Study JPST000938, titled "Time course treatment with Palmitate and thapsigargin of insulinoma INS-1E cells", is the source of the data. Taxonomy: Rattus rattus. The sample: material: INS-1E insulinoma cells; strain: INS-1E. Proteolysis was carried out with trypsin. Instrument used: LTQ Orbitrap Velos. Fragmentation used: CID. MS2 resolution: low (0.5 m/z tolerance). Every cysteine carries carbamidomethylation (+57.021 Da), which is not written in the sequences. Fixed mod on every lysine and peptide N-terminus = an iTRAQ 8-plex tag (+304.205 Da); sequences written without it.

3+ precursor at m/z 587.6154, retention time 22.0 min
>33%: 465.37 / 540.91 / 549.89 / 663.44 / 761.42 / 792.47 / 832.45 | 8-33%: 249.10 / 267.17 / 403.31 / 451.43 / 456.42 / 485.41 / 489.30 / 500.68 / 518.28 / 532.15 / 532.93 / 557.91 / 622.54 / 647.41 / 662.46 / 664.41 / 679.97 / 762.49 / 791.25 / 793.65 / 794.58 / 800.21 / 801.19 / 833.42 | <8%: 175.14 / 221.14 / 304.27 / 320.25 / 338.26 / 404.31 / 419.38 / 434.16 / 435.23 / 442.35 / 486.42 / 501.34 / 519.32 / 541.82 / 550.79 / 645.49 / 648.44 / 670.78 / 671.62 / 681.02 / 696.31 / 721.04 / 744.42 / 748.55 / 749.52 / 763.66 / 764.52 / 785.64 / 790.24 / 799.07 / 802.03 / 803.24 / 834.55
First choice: unknown
Precursor neutral mass: 1759.824 Da